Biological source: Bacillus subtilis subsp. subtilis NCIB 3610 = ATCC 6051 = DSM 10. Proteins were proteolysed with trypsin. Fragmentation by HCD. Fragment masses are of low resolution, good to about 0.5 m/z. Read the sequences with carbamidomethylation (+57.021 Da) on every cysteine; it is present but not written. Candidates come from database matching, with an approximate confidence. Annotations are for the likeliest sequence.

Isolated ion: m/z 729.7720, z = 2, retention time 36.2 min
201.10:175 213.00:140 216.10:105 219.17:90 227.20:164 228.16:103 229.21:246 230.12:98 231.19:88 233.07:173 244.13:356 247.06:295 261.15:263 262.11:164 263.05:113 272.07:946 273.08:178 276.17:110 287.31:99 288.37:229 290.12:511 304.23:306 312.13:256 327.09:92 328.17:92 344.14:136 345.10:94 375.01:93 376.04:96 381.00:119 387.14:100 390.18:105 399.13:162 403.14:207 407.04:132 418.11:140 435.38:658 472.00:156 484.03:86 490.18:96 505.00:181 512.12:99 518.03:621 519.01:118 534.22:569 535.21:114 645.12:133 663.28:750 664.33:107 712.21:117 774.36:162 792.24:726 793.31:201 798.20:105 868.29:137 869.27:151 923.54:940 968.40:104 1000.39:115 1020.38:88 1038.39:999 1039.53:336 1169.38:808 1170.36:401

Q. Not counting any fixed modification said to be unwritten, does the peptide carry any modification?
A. No, there is none to report.

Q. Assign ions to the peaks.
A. 272.07 b2-H2O, 290.12 b2, 304.23 y2, 403.14 b3-H2O, 418.11 y3-NH3, 435.38 y3, 518.03 b4-H2O, 519.01 b4-H2O iso1, 534.22 y4, 535.21 y4 iso1, 663.28 y5, 664.33 y5 iso1, 774.36 y6-H2O, 792.24 y6, 793.31 y6 iso1, 923.54 y7, 1020.38 y8-H2O, 1038.39 y8, 1039.53 y8 iso1, 1169.38 y9, 1170.36 y9 iso1

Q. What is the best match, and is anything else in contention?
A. ECMDMEEVMER (confident, 99%)